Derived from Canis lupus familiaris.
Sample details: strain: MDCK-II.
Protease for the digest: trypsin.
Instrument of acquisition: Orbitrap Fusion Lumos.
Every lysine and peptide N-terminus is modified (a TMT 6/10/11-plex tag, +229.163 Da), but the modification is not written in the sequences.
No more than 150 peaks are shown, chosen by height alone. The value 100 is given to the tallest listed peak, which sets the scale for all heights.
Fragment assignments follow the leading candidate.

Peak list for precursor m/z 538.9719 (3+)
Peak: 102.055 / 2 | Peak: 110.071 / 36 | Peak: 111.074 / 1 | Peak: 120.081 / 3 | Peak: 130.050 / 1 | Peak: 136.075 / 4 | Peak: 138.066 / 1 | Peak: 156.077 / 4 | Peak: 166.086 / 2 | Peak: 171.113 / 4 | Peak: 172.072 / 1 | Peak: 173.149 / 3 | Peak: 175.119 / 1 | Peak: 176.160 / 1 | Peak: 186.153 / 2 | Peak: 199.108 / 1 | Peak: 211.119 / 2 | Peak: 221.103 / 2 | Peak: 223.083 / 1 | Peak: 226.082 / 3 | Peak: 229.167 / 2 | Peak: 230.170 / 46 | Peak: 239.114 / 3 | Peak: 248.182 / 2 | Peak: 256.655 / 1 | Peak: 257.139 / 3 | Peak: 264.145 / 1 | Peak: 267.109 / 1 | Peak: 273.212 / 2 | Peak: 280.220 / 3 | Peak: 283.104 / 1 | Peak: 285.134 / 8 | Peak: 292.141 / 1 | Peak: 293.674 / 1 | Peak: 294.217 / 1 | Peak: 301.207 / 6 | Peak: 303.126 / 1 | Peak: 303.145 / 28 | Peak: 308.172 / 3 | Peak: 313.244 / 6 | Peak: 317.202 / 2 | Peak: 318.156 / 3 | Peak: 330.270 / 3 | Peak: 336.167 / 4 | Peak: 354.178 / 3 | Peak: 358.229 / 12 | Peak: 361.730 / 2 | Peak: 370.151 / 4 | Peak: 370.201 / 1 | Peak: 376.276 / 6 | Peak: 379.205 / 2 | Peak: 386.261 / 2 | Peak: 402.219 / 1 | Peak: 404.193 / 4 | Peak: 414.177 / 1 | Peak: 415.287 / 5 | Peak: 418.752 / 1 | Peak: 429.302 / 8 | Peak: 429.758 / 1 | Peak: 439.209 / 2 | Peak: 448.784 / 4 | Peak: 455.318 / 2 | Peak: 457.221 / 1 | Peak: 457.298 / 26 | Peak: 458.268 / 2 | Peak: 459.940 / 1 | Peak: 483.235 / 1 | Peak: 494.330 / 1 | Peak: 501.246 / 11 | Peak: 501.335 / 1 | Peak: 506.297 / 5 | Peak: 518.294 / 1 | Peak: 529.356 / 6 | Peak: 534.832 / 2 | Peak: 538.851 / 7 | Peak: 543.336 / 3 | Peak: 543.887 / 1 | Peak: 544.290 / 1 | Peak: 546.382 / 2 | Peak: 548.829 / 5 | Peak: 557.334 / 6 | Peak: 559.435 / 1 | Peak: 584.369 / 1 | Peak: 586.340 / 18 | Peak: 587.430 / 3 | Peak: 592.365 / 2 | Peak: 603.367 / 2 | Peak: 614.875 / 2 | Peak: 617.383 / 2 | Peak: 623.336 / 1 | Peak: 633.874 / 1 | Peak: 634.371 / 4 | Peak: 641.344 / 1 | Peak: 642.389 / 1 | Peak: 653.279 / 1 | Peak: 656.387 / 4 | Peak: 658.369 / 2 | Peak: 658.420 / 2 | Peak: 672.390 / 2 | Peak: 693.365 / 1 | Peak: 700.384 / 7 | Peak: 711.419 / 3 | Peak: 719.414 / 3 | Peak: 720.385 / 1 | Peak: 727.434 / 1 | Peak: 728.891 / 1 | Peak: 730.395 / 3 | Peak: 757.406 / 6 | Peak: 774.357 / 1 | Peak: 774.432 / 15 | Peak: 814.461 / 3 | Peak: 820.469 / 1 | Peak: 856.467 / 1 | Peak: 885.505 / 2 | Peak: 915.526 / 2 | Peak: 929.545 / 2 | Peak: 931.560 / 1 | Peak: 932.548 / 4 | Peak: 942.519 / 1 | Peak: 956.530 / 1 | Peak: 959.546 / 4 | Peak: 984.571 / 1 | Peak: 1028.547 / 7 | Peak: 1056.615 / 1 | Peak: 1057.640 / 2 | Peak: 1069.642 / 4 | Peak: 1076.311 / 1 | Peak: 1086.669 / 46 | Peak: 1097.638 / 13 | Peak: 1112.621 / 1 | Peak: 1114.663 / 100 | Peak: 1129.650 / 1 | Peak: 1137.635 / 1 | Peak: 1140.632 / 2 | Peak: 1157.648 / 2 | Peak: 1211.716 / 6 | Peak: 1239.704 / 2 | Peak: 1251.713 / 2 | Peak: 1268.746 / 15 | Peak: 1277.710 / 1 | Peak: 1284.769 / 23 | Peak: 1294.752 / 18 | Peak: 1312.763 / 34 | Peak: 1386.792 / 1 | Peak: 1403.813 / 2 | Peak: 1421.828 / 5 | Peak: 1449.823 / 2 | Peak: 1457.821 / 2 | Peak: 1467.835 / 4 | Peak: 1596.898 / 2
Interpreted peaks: 166.086 -> y1 | 303.145 -> y2 | 404.193 -> y3 | 501.246 -> y4 | 429.758 -> y5^2 | 915.526 -> y6 | 458.268 -> y6^2 | 301.207 -> b1 | 358.229 -> b2 | 457.298 -> b3 | 586.340 -> b4 | 700.384 -> b5 | 757.406 -> b6 | 1114.663 -> b7 | 1211.716 -> b8 | 1312.763 -> b9 | 1449.823 -> b10 | 285.134 -> y2-H2O | 483.235 -> y4-H2O | 1097.638 -> b7-NH3 | 548.829 -> b7-H2O^2 | 1294.752 -> b9-H2O | 273.212 -> a1 | 429.302 -> a3 | 672.390 -> a5 | 1086.669 -> a7 | 1284.769 -> a9 | 1421.828 -> a10 | 171.113 -> int PT-CO | 172.072 -> int NG | 199.108 -> int PT | 211.119 -> int TH-CO | 221.103 -> int TH-H2O | 239.114 -> int TH | 318.156 -> int PTH-H2O | 336.167 -> int PTH | 415.287 -> int GK | 455.318 -> int KP | 658.369 -> int ENGK | 102.055 -> imm E | 110.071 -> imm H | 120.081 -> imm F | 230.170 -> tag ion | 111.074 -> imm H 13C
ID: AGVENGKPTHF - 0.99
Mods: only the fixed ones; Chemical formula: C67[13C]8H117N17[15N]2O20; Share of listed intensity explained: 67%; Species: Canis lupus; Termini: one end was not made by the enzyme